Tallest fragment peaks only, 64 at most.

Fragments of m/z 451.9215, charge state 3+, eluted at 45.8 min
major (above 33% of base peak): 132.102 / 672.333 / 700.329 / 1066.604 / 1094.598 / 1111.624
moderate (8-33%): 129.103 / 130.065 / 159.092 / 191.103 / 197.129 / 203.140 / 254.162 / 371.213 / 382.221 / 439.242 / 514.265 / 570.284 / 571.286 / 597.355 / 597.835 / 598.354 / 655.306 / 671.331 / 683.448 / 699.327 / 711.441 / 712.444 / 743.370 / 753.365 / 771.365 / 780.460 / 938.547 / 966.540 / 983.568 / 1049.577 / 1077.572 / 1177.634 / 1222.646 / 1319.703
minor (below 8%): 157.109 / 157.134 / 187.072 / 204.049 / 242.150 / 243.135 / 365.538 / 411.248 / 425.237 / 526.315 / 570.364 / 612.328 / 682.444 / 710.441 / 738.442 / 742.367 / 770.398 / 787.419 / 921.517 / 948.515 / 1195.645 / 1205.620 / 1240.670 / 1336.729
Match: RPQGKGRWQQL 0.99
PTMs: none
Molecular formula: C59H96N22O15
Theoretical neutral mass: 1352.7426 Da
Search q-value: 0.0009
Protein match: Lipase maturation factor 2 (LMF2, Q9BU23)
Fragment assignments: y1 (132.102), imm. W (159.092), y2-H2O (242.150), y2-NH3 (243.135), b2 (254.162), b3 (382.221), a4 (411.248), b4 (439.242), y6-NH3 (770.398), b7 (780.460), y6 (787.419), a8 (938.547), b8 (966.540), a9 (1066.604), b9-NH3 (1077.572), b9 (1094.598)

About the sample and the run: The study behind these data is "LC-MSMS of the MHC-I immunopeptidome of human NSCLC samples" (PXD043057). Biological source: Homo sapiens. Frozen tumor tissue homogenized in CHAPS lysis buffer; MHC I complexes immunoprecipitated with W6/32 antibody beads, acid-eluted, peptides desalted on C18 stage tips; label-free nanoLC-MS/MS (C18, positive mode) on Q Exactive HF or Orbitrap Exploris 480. Experimental condition: material: lung tumor tissue; clinical group: non-small cell lung carcinoma; extract: MHC class I immunoprecipitation (W6/32), eluted peptides. The peptides under study were measured in the absence of a protease digestion step.